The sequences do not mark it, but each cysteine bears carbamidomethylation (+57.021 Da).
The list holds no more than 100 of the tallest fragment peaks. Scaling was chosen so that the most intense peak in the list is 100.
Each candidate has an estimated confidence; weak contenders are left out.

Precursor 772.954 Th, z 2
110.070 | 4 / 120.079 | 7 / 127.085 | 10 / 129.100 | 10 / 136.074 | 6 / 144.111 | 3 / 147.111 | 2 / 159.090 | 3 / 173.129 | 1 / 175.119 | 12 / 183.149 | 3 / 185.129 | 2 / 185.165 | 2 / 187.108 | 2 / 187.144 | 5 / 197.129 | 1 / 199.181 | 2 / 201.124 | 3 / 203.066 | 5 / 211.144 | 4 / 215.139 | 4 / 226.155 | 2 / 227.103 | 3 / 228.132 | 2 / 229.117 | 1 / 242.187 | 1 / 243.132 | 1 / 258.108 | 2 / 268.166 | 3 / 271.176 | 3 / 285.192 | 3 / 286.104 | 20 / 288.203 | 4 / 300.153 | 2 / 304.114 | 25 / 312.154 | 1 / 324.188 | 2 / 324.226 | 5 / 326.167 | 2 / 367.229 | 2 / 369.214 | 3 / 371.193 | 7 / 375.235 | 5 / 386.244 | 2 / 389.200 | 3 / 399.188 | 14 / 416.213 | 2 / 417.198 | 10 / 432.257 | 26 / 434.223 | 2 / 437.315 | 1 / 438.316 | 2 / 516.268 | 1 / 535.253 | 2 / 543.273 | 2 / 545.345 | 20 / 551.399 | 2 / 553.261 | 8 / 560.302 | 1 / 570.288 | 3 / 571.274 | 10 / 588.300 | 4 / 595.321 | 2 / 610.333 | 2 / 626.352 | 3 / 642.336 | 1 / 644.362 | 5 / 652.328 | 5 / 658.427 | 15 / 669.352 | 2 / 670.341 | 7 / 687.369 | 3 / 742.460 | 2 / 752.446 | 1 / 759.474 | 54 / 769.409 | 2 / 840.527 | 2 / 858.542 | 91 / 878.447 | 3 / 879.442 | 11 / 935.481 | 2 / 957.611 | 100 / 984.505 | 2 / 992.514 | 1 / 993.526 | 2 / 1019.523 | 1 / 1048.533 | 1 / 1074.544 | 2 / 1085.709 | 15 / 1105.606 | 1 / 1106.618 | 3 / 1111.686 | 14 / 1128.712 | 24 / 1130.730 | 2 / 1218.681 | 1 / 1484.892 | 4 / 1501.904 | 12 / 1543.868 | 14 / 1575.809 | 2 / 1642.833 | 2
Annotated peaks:
VT-28 internal: 173.129
y1: 175.119
TL-28 internal: 187.144
TL-18 internal: 197.129
VT internal: 201.124
b2: 203.066
TL internal: 215.139
y2-17: 271.176
LK(carb) internal: 285.192
b3-18: 286.104
y2: 288.203
b3: 304.114
y3: 375.235
b4-18: 399.188
b4: 417.198
y4: 432.257
y5: 545.345
a5: 560.302
b5-18: 570.288
b5-17: 571.274
b5: 588.300
y6: 658.427
b6-18: 669.352
b6-17: 670.341
b6: 687.369
y7: 759.474
b7-17: 769.409
y8-18: 840.527
y8: 858.542
y9: 957.611
y10-17: 1111.686
y10: 1128.712
Suggested sequence: SDTLK(carb)VVTLLGSLR
Posterior probability: 90%
Elemental formula: C67H121N19O22; Theoretical neutral mass: 1543.8934 Da

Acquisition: The sample derives from Enterobacter cloacae. Experimental condition: strain: ATCC 23355; material: cell lysate; extract: streptavidin enrichment of click-labelled proteins. Digestion: trypsin. The mass spectrometer was Q Exactive Plus. Where isotope peaks gave a fragment's charge, it was converted to its singly charged m/z.